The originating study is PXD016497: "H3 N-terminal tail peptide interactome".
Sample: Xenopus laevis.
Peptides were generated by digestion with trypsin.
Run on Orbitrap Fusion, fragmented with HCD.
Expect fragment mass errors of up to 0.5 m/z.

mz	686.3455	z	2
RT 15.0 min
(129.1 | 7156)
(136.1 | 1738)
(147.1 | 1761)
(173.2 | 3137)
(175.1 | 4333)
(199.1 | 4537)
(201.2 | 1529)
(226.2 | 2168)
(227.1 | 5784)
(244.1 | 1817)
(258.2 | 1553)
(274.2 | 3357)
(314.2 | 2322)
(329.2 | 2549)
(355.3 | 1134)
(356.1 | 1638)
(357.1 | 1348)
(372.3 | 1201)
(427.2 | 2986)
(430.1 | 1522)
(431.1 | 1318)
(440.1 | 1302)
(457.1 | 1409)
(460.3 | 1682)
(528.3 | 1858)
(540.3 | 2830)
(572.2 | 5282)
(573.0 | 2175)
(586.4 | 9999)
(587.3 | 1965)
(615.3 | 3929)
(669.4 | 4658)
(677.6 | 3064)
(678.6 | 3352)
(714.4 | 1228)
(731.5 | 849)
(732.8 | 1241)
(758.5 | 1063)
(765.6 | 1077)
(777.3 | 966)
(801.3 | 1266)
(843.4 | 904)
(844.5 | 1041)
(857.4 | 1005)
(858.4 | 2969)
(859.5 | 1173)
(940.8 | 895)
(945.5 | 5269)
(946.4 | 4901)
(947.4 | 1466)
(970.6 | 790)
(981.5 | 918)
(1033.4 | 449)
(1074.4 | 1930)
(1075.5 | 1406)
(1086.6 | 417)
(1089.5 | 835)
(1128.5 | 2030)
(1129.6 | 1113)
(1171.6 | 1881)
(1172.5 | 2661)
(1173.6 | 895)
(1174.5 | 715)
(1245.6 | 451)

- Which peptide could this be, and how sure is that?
  1. SLPESGSVSAQPGR (99%)

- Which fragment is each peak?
  175.1 -> y1; 329.2 -> y3; 457.1 -> y4; 528.3 -> y5; 615.3 -> y6; 714.4 -> y7; 801.3 -> y8; 858.4 -> y9; 945.5 -> y10; 1074.4 -> y11; 1171.6 -> y12; 586.4 -> y12^2; 201.2 -> b2; 427.2 -> b4; 844.5 -> b9; 440.1 -> y4-NH3; 173.2 -> a2; 677.6 -> parent-H2O^2; 859.5 -> y9+i; 1075.5 -> y11+i

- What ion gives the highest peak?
  It is y12^2 at m/z 586.4: the last 12 residues (PESGSVSAQPGR), charge 2+.

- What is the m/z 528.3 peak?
  The ion y5 gives the peak at m/z 528.3; it corresponds to the last 5 residues (AQPGR), charge 1+.

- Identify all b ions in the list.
  b2, b4 and b9.

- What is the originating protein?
  Drebrin-like protein (XELAEV_18020252mg, A0A974HQB4), residues 265 to 278.